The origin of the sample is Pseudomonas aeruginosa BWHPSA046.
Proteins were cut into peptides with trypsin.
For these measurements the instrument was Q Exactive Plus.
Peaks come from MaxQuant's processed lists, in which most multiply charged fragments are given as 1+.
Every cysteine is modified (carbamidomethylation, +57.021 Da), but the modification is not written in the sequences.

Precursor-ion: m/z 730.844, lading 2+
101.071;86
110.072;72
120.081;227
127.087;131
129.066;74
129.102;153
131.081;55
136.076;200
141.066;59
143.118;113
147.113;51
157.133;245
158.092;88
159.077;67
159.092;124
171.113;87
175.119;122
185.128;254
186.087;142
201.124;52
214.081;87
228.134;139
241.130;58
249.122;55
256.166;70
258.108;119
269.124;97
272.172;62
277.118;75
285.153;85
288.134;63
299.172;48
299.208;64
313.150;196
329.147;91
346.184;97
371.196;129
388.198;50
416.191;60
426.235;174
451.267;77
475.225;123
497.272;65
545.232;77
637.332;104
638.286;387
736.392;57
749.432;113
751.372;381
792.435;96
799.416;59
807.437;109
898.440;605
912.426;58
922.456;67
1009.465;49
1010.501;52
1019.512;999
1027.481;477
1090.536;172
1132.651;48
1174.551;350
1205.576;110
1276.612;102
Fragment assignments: y1 +R 175.119 | y3 +NG 346.184 | y4 +E 475.225 | y5 +Y 638.286 | y6 +L 751.372 | y7 +F 898.440 | y8 +E 1027.481 | y9 +F 1174.551 | b2 +GA 129.066 | b3 +G 186.087 | y8-H2O 1009.465 | b4-H2O 269.124 | b5-H2O 416.191 | b6-H2O 545.232 | a2 101.071 | a3 158.092 | int GT-CO 131.081 | int GT-H2O 141.066 | int GT 159.077 | int TF 249.122 | int FE 277.118 | imm F 120.081 | imm Y 136.076
Top hit: GAGTFEFLYENGR [0.99]
Chemical formula: C66H93N17O21 | Calculated monoisotopic mass: 1459.6732 Da | Matched intensity: 44% | Bonds covered: 10 of 12 | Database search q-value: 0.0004 | Observed mass: 1459.673 Da | Stretches of unproven order: G1-A2, N11-G12